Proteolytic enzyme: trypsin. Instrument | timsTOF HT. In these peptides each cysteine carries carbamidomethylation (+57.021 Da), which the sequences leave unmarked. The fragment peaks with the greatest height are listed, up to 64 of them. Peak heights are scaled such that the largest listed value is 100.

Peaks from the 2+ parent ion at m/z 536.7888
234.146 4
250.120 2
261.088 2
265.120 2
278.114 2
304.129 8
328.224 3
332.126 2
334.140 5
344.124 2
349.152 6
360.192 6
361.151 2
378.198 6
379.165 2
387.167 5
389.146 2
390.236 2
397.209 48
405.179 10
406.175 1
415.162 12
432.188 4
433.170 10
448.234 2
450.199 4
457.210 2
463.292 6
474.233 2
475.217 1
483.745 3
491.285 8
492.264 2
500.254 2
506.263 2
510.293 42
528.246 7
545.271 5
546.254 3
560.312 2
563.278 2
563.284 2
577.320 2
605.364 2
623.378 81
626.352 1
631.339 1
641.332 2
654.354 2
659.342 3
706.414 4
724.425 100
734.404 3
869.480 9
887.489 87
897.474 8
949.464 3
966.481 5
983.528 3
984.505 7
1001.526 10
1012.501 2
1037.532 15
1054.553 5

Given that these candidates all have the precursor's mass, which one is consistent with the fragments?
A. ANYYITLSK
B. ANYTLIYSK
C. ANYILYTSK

The peptide is ANYTLIYSK (B). The b and y ion matches total 5 for A, 10 for B and 5 for C.

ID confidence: 0.99
Identified fragments: 234.15 y2+, 250.12 internal NY-CO, 265.12 internal YT, 278.11 internal NY, 328.22 internal TLI, 332.13 b3-NH3+, 349.15 b3+, 390.24 internal LIY, 397.21 y3+, 432.19 b4-H2O+, 433.17 b4-NH3+, 450.20 b4+, 491.29 internal YTLI, 492.26 y8-H2O++, 510.29 y4+, 545.27 b5-H2O+, 546.25 b5-NH3+, 563.28 b5+, 605.36 y5-H2O+, 623.38 y5+, 659.34 b6-NH3+, 706.41 y6-H2O+, 724.43 y6+, 869.48 y7-H2O+, 887.49 y7+, 983.53 y8-H2O+, 984.51 y8-NH3+, 1001.53 y8+